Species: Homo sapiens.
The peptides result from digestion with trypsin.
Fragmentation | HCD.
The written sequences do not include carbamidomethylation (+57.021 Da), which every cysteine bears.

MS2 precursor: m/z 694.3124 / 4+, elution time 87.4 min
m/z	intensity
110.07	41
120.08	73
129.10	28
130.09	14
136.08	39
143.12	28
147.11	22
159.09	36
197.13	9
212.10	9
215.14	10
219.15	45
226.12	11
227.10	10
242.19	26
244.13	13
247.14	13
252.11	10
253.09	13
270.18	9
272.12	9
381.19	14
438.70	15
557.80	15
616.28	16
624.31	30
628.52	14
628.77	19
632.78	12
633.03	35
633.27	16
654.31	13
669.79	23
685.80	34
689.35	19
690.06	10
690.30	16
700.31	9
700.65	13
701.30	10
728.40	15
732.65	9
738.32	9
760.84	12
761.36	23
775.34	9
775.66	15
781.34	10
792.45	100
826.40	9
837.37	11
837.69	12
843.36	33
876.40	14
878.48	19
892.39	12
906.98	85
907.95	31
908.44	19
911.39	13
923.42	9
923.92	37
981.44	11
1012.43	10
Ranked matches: {"VFWENHDPTQGMRQGN(+0.98)DHGTQYR": "likely", "VFWENHDPTQGMRQ(+0.98)GNDHGTQYR": "unlikely"}
Protein match: Mitochondrial peptide methionine sulfoxide reductase (MSRA, Q9UJ68); Taxon: Homo sapiens
Assigned peaks (first sequence):
110.07	41	Imm-H
120.08	73	Imm-F
129.10	28	?
130.09	14	?
136.08	39	Imm-Y
143.12	28	?
147.11	22	?
159.09	36	Imm-W
197.13	9	?
212.10	9	?
215.14	10	?
219.15	45	a_2
226.12	11	?
227.10	10	?
242.19	26	?
244.13	13	?
247.14	13	b_2
252.11	10	?
253.09	13	?
270.18	9	?
272.12	9	?
381.19	14	y_6++
438.70	15	y_7++
557.80	15	?
616.28	16	y_16+++
624.31	30	y_5
628.52	14	?
628.77	19	?
632.78	12	y_21++++
633.03	35	y_21++++ isotope
633.27	16	?
654.31	13	?
669.79	23	?
685.80	34	?
689.35	19	?
690.06	10	precursor-NH3++++
690.30	16	precursor-NH3++++ isotope
700.31	9	y_18+++
700.65	13	y_18+++ isotope
701.30	10	?
728.40	15	?
732.65	9	?
738.32	9	y_19+++
760.84	12	y_13++
761.36	23	y_6
775.34	9	?
775.66	15	?
781.34	10	y_20+++
792.45	100	?
826.40	9	?
837.37	11	?
837.69	12	?
843.36	33	y_21+++
876.40	14	y_7
878.48	19	?
892.39	12	?
906.98	85	?
907.95	31	?
908.44	19	?
911.39	13	?
923.42	9	?
923.92	37	y_16++
981.44	11	y_17++
1012.43	10	?